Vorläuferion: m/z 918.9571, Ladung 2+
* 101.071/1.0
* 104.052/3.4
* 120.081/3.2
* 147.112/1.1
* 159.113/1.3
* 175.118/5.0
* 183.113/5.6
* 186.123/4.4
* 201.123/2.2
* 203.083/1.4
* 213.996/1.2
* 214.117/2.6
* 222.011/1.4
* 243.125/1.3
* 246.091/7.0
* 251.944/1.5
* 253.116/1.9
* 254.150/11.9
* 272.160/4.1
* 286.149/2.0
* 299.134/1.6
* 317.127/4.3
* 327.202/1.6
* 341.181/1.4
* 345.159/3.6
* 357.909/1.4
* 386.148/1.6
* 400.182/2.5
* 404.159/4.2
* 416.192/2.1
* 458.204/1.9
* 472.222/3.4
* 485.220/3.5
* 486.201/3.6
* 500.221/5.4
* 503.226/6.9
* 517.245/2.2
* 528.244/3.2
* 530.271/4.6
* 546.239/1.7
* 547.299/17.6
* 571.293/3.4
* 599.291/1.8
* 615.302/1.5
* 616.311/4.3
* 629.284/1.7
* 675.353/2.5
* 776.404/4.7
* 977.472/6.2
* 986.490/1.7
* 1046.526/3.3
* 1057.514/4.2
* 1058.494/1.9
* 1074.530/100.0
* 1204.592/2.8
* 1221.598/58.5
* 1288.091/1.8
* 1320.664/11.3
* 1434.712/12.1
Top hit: ISAMNVFPSNTQPFQR - 0.99
Modified residues: none
Calculated monoisotopic mass: 1835.8989 Da
Error: +0.4 ppm
Bonds covered: 11 of 15
Neutral mass: 1835.900 Da
Peak annotations: 175.118 is y1+ | 547.299 is y4+ | 675.353 is y5+ | 776.404 is y6+ | 977.472 is y8+ | 1074.530 is y9+ | 1221.598 is y10+ | 1320.664 is y11+ | 1434.712 is y12+ | 201.123 is b2+ | 272.160 is b3+ | 517.245 is b5+ | 616.311 is b6+ | 286.149 is y2-NH3+ | 530.271 is y4-NH3+ | 183.113 is b2-H2O+ | 254.150 is b3-H2O+ | 500.221 is b5-NH3+ | 186.123 is int. NV-CO | 203.083 is int. AM | 214.117 is int. NV | 246.091 is int. MN | 299.134 is int. PSN | 317.127 is int. AMN | 345.159 is int. MNV | 400.182 is int. PSNT | 404.159 is int. SAMN | 416.192 is int. AMNV | 528.244 is int. PSNTQ | 101.071 is immonium Q | 104.052 is immonium M | 120.081 is immonium F

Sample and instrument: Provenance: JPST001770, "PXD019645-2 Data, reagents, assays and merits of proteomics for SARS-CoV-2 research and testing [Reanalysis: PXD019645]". Proteins were digested with trypsin. MS instrument: Orbitrap Fusion Lumos.